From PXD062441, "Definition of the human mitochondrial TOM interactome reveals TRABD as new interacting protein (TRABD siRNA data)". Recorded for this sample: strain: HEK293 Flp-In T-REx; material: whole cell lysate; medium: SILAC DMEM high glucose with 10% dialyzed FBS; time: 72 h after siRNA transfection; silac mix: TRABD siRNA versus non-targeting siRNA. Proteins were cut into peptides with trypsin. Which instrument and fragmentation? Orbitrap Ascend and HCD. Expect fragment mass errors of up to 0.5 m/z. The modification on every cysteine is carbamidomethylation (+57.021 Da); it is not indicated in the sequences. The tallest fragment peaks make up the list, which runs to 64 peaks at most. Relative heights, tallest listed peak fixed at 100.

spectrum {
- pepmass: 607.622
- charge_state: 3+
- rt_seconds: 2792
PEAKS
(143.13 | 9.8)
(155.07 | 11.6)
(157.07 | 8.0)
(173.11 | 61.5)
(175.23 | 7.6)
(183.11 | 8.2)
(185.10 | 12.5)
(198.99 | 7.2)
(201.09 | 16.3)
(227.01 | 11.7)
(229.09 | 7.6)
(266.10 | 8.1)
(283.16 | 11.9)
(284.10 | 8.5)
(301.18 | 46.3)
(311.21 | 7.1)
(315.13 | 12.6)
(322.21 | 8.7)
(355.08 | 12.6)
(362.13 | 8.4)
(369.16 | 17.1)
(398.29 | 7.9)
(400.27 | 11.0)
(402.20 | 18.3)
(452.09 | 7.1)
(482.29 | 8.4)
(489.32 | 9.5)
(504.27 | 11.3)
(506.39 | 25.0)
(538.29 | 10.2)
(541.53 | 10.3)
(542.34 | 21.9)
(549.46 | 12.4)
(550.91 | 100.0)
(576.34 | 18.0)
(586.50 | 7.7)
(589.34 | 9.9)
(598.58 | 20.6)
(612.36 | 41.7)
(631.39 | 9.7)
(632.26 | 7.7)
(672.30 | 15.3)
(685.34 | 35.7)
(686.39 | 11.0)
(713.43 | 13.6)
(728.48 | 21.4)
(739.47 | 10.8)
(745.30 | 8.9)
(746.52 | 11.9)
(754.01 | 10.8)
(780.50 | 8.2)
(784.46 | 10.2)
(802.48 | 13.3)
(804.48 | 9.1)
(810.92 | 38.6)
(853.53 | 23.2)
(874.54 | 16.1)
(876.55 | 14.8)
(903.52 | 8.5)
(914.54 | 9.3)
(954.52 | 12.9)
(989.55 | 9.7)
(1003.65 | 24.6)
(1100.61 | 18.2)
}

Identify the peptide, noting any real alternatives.
- SLNYCGHIYTPISCK(+8.01) [99%]

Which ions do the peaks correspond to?
155.07	y1
402.20	y3
612.36	y5
713.43	y6
876.55	y7
989.55	y8
672.30	y11^2
810.92	y13^2
201.09	b2
183.11	b2-H2O
173.11	a2
315.13	y2 or b3
754.01	y12^2 or b13^2

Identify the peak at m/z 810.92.
At m/z 810.92: y13^2, corresponding to the last 13 residues (NYCGHIYTPISCK), charge 2+.

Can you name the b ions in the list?
b2.

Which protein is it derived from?
Ubiquitin carboxyl-terminal hydrolase 7 (USP7, Q93009), residues 698 to 712.

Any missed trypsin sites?
No.